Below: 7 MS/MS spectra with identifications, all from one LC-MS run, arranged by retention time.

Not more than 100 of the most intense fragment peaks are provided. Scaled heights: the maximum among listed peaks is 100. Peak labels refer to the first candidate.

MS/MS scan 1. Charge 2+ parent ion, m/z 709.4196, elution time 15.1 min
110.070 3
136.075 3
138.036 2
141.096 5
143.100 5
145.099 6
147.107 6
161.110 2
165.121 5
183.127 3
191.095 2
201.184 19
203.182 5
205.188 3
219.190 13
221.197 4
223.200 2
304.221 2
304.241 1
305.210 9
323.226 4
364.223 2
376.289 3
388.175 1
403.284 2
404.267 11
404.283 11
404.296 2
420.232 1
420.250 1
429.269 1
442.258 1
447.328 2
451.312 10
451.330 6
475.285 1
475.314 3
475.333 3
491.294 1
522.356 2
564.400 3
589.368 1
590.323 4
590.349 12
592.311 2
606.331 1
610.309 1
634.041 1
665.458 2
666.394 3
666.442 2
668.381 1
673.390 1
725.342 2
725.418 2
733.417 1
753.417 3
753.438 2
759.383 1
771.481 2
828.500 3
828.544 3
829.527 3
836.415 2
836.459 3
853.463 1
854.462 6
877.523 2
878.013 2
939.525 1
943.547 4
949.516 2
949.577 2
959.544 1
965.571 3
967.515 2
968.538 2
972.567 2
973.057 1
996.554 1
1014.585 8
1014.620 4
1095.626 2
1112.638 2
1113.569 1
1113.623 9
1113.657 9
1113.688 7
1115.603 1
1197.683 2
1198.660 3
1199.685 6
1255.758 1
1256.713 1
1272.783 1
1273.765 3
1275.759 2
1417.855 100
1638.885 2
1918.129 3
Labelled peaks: 136.08 (Y immonium) | 376.29 (a1) | 404.28 (b1) | 447.33 (a2) | 451.31 (y1) | 475.31 (b2) | 564.40 (y2) | 590.35 (b3) | 665.46 (y3) | 725.42 (a4) | 753.42 (b4) | 828.50 (y4) | 836.46 (b5-H2O) | 854.46 (b5) | 943.55 (y5) | 949.52 (b6-H2O) | 996.55 (y6-H2O) | 1014.59 (y6) | 1417.86 (p)
Putative IDs: {"(itraq8)-VADYTLK(itraq8)": "99%"}
PTMs: an iTRAQ 8-plex tag on the N-terminus and an iTRAQ 8-plex tag on K7; Precursor neutral mass: 1416.825 Da; Stretches of unproven order: none

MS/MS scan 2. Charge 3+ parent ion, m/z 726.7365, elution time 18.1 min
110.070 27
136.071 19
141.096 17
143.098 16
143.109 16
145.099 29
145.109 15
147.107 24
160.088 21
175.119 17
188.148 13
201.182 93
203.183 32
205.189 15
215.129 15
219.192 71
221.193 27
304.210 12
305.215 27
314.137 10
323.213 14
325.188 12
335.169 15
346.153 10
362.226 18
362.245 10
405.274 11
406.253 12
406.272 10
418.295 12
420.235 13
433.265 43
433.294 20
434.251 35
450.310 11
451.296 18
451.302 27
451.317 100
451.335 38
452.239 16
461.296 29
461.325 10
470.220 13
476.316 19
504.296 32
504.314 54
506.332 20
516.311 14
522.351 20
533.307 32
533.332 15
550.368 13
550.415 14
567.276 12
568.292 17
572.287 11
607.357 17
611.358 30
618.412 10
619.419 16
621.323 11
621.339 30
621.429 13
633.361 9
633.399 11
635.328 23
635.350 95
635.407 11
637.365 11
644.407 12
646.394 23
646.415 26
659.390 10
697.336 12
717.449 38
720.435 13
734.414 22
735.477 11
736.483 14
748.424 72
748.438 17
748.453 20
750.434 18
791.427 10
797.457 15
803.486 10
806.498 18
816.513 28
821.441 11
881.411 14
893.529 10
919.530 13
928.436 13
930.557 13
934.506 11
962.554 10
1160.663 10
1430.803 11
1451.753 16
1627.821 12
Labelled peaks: 305.22 (cleaved tag) | 405.27 (a1) | 433.27 (b1) | 451.32 (y1) | 476.32 (a2) | 504.31 (b2) | 607.36 (a3) | 621.43 (y3) | 635.35 (b3) | 735.48 (y4) | 748.44 (b4) | 1430.80 (y11)
Putative IDs: {"(itraq8)-QAMLPPGTVDENAVK(itraq8)": "99%"}
PTMs: an iTRAQ 8-plex tag on the N-terminus and an iTRAQ 8-plex tag on K15; Precursor neutral mass: 2177.188 Da; Stretches of unproven order: P5-E11, A13-V14

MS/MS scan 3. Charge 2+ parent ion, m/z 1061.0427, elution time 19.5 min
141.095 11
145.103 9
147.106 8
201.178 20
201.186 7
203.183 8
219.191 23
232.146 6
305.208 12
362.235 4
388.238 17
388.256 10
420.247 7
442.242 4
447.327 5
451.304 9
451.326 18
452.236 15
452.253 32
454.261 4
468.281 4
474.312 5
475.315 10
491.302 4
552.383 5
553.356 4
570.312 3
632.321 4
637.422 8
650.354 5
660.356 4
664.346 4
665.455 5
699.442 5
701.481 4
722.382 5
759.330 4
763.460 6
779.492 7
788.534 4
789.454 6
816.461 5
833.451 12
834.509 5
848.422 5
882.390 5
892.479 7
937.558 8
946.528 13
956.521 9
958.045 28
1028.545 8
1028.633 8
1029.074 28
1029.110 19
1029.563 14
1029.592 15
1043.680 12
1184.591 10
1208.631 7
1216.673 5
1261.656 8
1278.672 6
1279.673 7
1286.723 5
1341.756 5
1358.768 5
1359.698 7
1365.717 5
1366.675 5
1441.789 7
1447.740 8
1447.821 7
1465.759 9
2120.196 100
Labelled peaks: 451.33 (y1) | 452.25 (b1) | 650.35 (b3) | 665.46 (y3) | 699.44 (b4-CH4SO) | 779.49 (y4) | 892.48 (b5) | 937.56 (y6) | 1029.07 (p-CH4SO^2) | 1184.59 (b7)
Putative IDs: {"(itraq8)-M(ox)PTLEEYGTNLTK(itraq8)": "90%"}
PTMs: an iTRAQ 8-plex tag on the N-terminus, oxidation on M1 and an iTRAQ 8-plex tag on K13; Precursor neutral mass: 2120.071 Da; Stretches of unproven order: P2-T3, L4-E5, E6-Y7, G8-T9, L11-T12

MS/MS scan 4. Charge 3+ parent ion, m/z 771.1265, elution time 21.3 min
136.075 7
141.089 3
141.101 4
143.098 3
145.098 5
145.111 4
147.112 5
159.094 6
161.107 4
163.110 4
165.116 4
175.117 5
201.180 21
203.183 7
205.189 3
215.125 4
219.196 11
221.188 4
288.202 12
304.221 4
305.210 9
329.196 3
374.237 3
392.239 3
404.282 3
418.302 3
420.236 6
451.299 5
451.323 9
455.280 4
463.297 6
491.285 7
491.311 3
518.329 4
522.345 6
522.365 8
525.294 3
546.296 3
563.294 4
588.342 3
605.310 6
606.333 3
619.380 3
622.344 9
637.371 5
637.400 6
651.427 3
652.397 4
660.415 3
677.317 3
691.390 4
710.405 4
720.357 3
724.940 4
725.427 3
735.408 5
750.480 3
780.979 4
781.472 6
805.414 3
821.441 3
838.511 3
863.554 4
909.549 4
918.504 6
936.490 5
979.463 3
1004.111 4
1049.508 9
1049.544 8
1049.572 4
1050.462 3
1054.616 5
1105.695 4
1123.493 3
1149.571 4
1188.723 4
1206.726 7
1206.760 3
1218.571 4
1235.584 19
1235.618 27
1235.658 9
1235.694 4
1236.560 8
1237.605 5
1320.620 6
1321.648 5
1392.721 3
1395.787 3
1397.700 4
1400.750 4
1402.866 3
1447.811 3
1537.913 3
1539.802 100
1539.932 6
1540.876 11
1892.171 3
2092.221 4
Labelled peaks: 392.24 (a1) | 420.24 (b1) | 451.32 (y1) | 455.28 (b3^2) | 522.35 (y2) | 619.38 (y3-H2O) | 637.37 (y3) | 660.42 (b7^2) | 724.94 (b8^2) | 750.48 (y4) | 781.47 (b9^2) | 863.55 (y5) | 909.55 (b3) | 1105.70 (b5) | 1188.72 (b6-H2O) | 1206.73 (b6) | 1402.87 (y10) | 1892.17 (y12)
Putative IDs: {"(itraq8)-DGK(itraq8)PVTIELIDAK(itraq8)": "90%"}
PTMs: an iTRAQ 8-plex tag on the N-terminus, an iTRAQ 8-plex tag on K3 and an iTRAQ 8-plex tag on K13; Organism: Arachis hypogaea; Precursor neutral mass: 2310.358 Da; Stretches of unproven order: G2-K3, P4-V5

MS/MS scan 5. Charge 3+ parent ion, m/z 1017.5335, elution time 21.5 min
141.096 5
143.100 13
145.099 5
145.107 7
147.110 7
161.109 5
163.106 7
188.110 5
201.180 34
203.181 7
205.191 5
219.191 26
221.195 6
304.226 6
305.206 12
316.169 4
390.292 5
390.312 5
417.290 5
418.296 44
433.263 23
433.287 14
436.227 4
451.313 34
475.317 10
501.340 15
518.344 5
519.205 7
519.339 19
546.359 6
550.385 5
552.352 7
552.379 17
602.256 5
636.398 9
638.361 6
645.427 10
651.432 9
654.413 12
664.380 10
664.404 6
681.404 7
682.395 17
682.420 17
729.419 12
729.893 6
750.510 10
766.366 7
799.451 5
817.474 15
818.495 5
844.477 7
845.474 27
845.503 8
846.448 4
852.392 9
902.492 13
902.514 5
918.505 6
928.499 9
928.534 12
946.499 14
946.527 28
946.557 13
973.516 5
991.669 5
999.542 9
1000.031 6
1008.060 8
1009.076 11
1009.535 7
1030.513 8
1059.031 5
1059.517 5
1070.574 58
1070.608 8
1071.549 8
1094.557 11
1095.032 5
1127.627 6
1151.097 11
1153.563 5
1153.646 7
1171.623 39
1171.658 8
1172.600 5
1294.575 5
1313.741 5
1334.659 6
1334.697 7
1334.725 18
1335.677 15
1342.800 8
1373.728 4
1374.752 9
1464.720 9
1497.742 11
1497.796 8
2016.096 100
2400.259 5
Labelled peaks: 433.26 (b1) | 451.31 (y1) | 546.36 (b2) | 550.39 (y2) | 645.43 (b3) | 651.43 (y3) | 750.51 (y4) | 846.45 (y13-NH3^2) | 991.67 (y7) | 1030.51 (b15^2) | 1059.03 (b16^2) | 1094.56 (b17^2) | 1151.10 (b18^2) | 1342.80 (b9) | 2400.26 (b19)
Putative IDs: {"(itraq8)-QIVQNLRGENESEEEGAIVTVK(itraq8)": "90%"}
PTMs: an iTRAQ 8-plex tag on the N-terminus and an iTRAQ 8-plex tag on K22; Precursor neutral mass: 3049.579 Da; Stretches of unproven order: Q4-E9, N10-E15

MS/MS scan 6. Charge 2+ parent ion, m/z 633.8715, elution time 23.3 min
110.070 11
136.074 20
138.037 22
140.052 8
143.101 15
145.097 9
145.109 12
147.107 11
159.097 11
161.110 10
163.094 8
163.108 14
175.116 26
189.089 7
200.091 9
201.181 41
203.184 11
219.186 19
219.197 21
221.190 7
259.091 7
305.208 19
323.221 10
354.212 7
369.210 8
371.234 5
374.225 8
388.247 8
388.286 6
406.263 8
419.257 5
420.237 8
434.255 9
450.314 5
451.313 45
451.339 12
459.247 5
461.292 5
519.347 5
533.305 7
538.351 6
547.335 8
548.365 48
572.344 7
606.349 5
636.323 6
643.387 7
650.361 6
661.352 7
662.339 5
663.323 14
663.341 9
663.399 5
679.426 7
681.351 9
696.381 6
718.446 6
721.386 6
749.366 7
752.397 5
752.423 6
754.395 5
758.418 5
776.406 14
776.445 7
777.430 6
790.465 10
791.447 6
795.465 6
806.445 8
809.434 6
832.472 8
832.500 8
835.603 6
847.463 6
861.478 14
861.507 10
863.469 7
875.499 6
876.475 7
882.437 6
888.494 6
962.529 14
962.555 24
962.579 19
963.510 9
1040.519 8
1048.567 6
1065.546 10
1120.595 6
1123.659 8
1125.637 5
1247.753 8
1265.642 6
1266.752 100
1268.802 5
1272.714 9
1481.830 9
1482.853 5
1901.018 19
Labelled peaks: 175.12 (y1) | 406.26 (b1) | 572.34 (y5) | 606.35 (b3-H2O) | 643.39 (y6) | 790.47 (y7) | 791.45 (b5-H2O) | 809.43 (b5) | 861.51 (y8) | 962.53 (b7-NH3) | 1266.75 (p)
Putative IDs: {"(itraq8)-TAFANLGLR": "90%"}
PTMs: an iTRAQ 8-plex tag on the N-terminus; Precursor neutral mass: 1265.728 Da; Stretches of unproven order: L6-L8

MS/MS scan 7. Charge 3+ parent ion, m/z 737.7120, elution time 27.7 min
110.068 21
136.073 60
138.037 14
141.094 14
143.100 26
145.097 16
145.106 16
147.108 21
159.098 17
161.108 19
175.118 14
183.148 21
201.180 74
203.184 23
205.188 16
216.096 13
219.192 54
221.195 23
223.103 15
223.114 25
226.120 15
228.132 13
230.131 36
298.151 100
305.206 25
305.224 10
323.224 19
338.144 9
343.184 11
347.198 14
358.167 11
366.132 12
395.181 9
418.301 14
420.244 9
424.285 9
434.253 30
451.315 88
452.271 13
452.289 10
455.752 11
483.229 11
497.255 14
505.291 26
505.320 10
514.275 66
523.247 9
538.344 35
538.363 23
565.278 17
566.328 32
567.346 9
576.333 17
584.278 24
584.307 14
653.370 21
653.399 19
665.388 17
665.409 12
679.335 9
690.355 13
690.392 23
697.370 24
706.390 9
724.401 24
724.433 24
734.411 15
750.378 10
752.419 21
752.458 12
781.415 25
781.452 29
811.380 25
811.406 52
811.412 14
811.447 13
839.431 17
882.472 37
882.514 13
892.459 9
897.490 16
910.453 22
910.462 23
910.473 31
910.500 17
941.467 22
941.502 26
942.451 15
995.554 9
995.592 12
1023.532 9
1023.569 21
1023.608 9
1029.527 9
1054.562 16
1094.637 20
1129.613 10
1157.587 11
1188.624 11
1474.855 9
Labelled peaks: 136.07 (Y immonium) | 175.12 (y1) | 424.29 (a1) | 452.29 (b1) | 497.26 (y5-NH3) | 514.28 (y5) | 566.33 (b2) | 665.39 (b3) | 724.40 (y7) | 724.43 (a4) | 734.41 (b4-H2O) | 752.42 (b4) | 897.49 (b5-H2O) | 941.47 (y9) | 1029.53 (b6) | 1054.56 (y10) | 1157.59 (b7)
Putative IDs: {"(itraq8)-FNVSYNQLC(cam)GPIPQGGR": "99%"}
PTMs: an iTRAQ 8-plex tag on the N-terminus and carbamidomethylation on C9; Organism: Arachis hypogaea; Precursor neutral mass: 2210.114 Da; Stretches of unproven order: Y5-N6, C9-G10, P11-I12, P13-G16

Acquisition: Origin (species): Arachis hypogaea. Experimental condition: run type: fraction series; material: shell; extract: high-pH reversed-phase peptide fraction; itraq channels: mixed treatment conditions. Digestion: trypsin. Source instrument: TripleTOF 5600.